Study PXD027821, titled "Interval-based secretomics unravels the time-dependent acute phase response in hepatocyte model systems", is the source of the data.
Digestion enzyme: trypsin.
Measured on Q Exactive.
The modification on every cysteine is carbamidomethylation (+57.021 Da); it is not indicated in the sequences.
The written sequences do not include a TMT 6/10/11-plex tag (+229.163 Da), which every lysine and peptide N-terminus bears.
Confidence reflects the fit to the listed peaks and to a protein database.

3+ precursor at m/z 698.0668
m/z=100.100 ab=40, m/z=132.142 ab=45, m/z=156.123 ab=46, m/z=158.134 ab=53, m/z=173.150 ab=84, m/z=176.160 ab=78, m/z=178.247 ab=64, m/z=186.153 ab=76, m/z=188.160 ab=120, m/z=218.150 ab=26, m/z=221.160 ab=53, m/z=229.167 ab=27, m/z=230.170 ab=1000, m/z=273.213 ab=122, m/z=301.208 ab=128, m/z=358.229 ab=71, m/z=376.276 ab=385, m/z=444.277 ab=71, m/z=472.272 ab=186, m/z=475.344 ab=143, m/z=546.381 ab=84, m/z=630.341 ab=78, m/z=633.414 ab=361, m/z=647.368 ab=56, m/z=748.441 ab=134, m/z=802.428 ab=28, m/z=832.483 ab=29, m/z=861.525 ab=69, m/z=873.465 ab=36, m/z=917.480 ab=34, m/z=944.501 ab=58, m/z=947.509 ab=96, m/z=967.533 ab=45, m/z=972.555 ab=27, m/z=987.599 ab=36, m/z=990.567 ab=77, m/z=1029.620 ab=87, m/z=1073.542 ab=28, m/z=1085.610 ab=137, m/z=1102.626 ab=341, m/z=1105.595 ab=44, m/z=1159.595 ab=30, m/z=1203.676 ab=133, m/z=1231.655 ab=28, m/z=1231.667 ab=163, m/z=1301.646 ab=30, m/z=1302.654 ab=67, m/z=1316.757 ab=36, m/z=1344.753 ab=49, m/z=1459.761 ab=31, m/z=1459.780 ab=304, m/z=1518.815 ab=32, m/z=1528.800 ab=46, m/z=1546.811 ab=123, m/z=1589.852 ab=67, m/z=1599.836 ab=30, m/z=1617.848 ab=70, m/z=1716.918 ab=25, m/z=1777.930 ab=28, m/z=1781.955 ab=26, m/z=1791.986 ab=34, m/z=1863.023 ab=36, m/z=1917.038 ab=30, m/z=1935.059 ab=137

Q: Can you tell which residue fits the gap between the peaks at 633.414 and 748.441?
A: Delta = 115.027; match: aspartate (D) (residue mass 115.027).

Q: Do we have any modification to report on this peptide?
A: No.

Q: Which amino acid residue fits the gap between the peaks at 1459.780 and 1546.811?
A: The observed gap, 87.031, agrees with the residue mass of serine (S), 87.032.

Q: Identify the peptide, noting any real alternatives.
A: AGNASKDEIDSAVK - near certain

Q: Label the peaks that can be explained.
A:
* 230.170 = tag ion
* 273.213 = a1
* 301.208 = b1
* 358.229 = b2
* 376.276 = y1
* 444.277 = a3
* 472.272 = b3
* 475.344 = y2
* 546.381 = y3
* 630.341 = b5
* 633.414 = y4
* 748.441 = y5
* 861.525 = y6
* 972.555 = y7-18
* 987.599 = b6
* 990.567 = y7
* 1102.626 = b7
* 1105.595 = y8
* 1203.676 = a8
* 1231.667 = b8
* 1316.757 = a9
* 1344.753 = b9
* 1459.780 = b10
* 1518.815 = a11
* 1528.800 = b11-18
* 1546.811 = b11
* 1589.852 = a12
* 1599.836 = b12-18
* 1617.848 = b12
* 1716.918 = b13
* 1791.986 = y13